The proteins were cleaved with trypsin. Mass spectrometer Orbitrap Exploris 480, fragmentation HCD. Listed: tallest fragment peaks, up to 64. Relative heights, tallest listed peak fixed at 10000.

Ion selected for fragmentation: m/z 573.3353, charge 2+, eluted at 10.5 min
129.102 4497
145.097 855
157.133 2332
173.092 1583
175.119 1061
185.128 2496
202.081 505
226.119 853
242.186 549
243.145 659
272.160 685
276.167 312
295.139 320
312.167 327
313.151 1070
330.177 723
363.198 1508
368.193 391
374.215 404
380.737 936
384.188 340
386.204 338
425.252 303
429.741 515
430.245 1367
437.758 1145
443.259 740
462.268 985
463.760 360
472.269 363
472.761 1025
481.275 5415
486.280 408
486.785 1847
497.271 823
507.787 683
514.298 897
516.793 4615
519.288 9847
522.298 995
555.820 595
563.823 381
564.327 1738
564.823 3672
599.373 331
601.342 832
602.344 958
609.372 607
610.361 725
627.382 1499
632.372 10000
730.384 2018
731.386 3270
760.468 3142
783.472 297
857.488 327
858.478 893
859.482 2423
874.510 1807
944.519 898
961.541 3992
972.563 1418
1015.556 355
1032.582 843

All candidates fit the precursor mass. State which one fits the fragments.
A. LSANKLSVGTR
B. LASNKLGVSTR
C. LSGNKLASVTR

B, LASNKLGVSTR.

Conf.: confident, 99%
Labelled peaks:
157.133 → a2
175.119 → y1
185.128 → b2
202.081 → int(SN)
242.186 → int(KL)
243.145 → int(NK)
272.160 → b3
276.167 → y2
312.167 → int(SNK-H2O)
330.177 → int(SNK)
363.198 → y3
368.193 → b4-H2O
380.737 → y7²⁺
386.204 → b4
437.758 → y8²⁺
443.259 → int(SNKL)
462.268 → y4
472.269 → y9-H2O²⁺
472.761 → y9-NH3²⁺
481.275 → y9²⁺
486.280 → b10²⁺
497.271 → b5-NH3
507.787 → y10-H2O²⁺
514.298 → b5
516.793 → y10²⁺
519.288 → y5
564.327 → prec-H2O²⁺
564.823 → prec-NH3²⁺
609.372 → b6-H2O
610.361 → b6-NH3
627.382 → b6
632.372 → y6
760.468 → y7
783.472 → b8
857.488 → y8-NH3
874.510 → y8
944.519 → y9-NH3
961.541 → y9
1015.556 → y10-NH3
1032.582 → y10